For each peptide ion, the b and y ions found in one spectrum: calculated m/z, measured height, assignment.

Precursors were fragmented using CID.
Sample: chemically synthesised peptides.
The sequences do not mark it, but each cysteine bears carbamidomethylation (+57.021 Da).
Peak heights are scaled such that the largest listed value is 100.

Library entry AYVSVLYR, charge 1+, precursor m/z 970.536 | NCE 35
899.499: 32 = y7; 796.424: 47 = b7; 736.435: 84 = y6; 637.367: 89 = y5; 633.361: 79 = b6;
550.335: 89 = y4; 520.277: 53 = b5; 451.266: 58 = y3; 421.208: 100 = b4; 338.182: 32 = y2;
334.176: 63 = b3

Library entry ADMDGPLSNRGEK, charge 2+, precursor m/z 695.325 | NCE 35
1243.537: 7 = b12; 1114.495: 2 = b11; 1072.538: 4 = y10; 1057.473: 3 = b10; 957.511: 30 = y9;
901.372: 4 = b9; 900.490: 11 = y8; 803.437: 3 = y7; 787.329: 3 = b8; 690.353: 4 = y6;
659.806: 7 = y12(2+); 622.272: 3 = b12(2+); 603.321: 10 = y5; 602.293: 90 = y11(2+); 587.213: 2 = b6;
536.773: 8 = y10(2+); 529.240: 1 = b10(2+); 490.160: 2 = b5; 489.278: 1 = y4; 479.259: 100 = y9(2+);
450.749: 3 = y8(2+); 433.139: 7 = b4; 402.222: 1 = y7(2+); 345.680: 3 = y6(2+); 333.177: 2 = y3;
276.155: 3 = y2

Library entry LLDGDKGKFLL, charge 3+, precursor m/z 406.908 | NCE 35
553.316: 30 = y10(2+); 544.311: 4 = b10(2+); 496.774: 100 = y9(2+); 487.769: 2 = b9(2+); 439.261: 5 = y8(2+);
392.254: 3 = y3; 350.187: 2 = b7(2+); 342.202: 1 = b3; 227.175: 11 = b2

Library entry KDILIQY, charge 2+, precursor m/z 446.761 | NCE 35
711.440: 100 = b6; 583.381: 74 = b5; 536.308: 6 = y4; 470.297: 18 = b4; 423.224: 18 = y3;
357.213: 5 = b3; 356.224: 23 = b6(2+); 310.140: 47 = y2; 292.194: 11 = b5(2+); 182.081: 53 = y1

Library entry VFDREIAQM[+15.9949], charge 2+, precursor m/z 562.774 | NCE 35
1025.472: 1 = y8; 959.495: 61 = b8; 878.404: 17 = y7; 831.436: 63 = b7; 763.377: 5 = y6;
760.399: 100 = b6; 647.315: 7 = b5; 607.276: 2 = y5; 518.272: 5 = b4; 513.240: 5 = y8(2+);
480.251: 6 = b8(2+); 478.233: 6 = y4; 365.149: 52 = y3; 362.171: 4 = b3; 294.112: 22 = y2;
259.640: 5 = b4(2+); 247.144: 5 = b2; 166.053: 11 = y1

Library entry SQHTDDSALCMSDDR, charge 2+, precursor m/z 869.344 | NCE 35
1563.569: 4 = b14; 1522.590: 4 = y13; 1448.542: 12 = b13; 1385.531: 18 = y12; 1333.515: 3 = b12;
1284.483: 16 = y11; 1246.483: 4 = b11; 1169.456: 11 = y10; 1115.442: 6 = b10; 1054.429: 19 = y9;
967.397: 7 = y8; 955.412: 13 = b9; 896.360: 12 = y7; 842.328: 27 = b8; 825.828: 37 = y14(2+);
783.276: 23 = y6; 782.288: 3 = b14(2+); 771.290: 7 = b7; 761.798: 100 = y13(2+); 724.774: 1 = b13(2+);
693.269: 5 = y12(2+); 684.258: 12 = b6; 667.261: 3 = b12(2+); 623.245: 8 = y5; 569.231: 4 = b5;
527.718: 2 = y9(2+); 492.205: 6 = y4; 484.202: 2 = y8(2+); 454.204: 3 = b4; 405.173: 2 = y3;
353.157: 4 = b3; 290.146: 12 = y2

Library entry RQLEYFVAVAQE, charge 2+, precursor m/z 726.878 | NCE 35
1296.647: 7 = y11; 1177.636: 38 = b10; 1106.599: 100 = b9; 1007.531: 45 = b8; 936.494: 46 = b7;
926.462: 4 = y8; 837.425: 13 = b6; 763.398: 6 = y7; 690.357: 11 = b5; 653.351: 18 = b11(2+);
616.330: 9 = y6; 589.322: 53 = b10(2+); 553.803: 71 = b9(2+); 527.294: 6 = b4; 517.262: 17 = y5;
504.269: 34 = b8(2+); 468.751: 5 = b7(2+); 446.225: 11 = y4; 398.251: 1 = b3; 347.156: 28 = y3;
285.167: 1 = b2; 276.119: 10 = y2

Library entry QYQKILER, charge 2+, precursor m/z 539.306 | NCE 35
786.483: 5 = y6; 658.425: 5 = y5; 530.330: 100 = y4; 417.246: 7 = y3

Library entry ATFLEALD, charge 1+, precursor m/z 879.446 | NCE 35
746.408: 100 = b7; 633.324: 48 = b6; 562.287: 11 = b5; 560.293: 2 = y5; 447.209: 3 = y4;
433.245: 8 = b4; 320.160: 2 = b3

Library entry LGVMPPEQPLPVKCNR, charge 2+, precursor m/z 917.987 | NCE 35
1434.752: 12 = y12; 1337.699: 5 = y11; 1258.686: 1 = b12; 1111.604: 4 = y9; 1062.565: 3 = b10;
983.545: 12 = y8; 886.493: 5 = y7; 861.445: 2 = y15(2+); 852.428: 6 = b8; 832.934: 2 = y14(2+);
783.400: 12 = y13(2+); 773.409: 10 = y6; 724.370: 3 = b7; 717.880: 100 = y12(2+); 669.353: 3 = y11(2+);
577.287: 2 = y4; 449.193: 2 = y3

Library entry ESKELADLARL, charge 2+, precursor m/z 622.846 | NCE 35
900.515: 64 = y8; 773.368: 27 = b7; 771.472: 73 = y7; 658.388: 82 = y6; 587.351: 64 = y5;
558.325: 64 = y10(2+); 557.299: 100 = b10(2+); 514.809: 64 = y9(2+); 474.219: 18 = b4; 472.324: 73 = y4;
359.240: 18 = y3; 288.203: 18 = y2